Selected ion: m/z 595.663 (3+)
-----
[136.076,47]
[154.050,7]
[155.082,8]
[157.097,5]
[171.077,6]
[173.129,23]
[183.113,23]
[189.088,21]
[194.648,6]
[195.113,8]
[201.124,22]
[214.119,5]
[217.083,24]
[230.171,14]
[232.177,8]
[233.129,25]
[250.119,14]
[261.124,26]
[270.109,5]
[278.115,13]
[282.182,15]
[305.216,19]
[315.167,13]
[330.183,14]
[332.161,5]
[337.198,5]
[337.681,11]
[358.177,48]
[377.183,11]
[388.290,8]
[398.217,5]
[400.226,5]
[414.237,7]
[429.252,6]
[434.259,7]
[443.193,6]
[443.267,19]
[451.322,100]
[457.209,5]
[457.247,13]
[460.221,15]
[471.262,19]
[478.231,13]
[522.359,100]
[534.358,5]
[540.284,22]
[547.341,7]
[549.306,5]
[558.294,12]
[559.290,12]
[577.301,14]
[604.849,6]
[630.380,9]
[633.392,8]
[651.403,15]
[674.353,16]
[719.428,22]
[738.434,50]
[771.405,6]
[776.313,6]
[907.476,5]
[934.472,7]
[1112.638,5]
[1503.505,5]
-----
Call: VTVNYPPYISEAK[+304.2071] (confidence 99%)
Mods: a TMTpro tag on K13; Formula: C77[13C]7H130N16[15N]2O24; Intensity explained: 74%; Cleavages seen: 10 of 12; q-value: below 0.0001; Protein match: Neurotrimin (Ntm, Q99PJ0); Position in protein: 217-229; Organism: Mus musculus; Measured neutral mass: 1783.967 Da; Stretches of unproven order: V1-T2, V3-N4
Interpreted peaks: 451.322 (y1); 522.359 (y2); 738.434 (y4); 358.177 (int(YPP)); 136.076 (imm Y); 261.124 (int(YP)); 233.129 (int(YP-CO)); 217.083 (int(SE)); 183.113 (b2-H2O); 173.129 (a2); 201.124 (b2); 189.088 (int(SE-CO)); 471.262 (int(PPYI)); 305.216 (whole tag); 674.353 (b6); 282.182 (b3-H2O); 651.403 (y3); 250.119 (int(NY-CO)); 577.301 (b5); 478.231 (int(TVNY)); 315.167 (int(TVN)); 278.115 (int(NY)); 559.290 (b5-H2O); 558.294 (int(PPYIS)); 377.183 (int(VNY)); 195.113 (int(PP)); 633.392 (y3-H2O); 934.472 (b8); 414.237 (b4); 604.849 (y8²⁺); 771.405 (b7); 214.119 (int(VN)); 549.306 (a5)

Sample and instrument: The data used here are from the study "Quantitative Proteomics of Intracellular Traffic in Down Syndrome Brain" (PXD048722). Species: Mus musculus. Conditions of this sample: strain: Ts65Dn x B6C3F1 offspring; material: cerebral cortex synaptic fraction; extract: Triton-insoluble synaptic fraction. The protease used was trypsin. Instrument used: Orbitrap Fusion.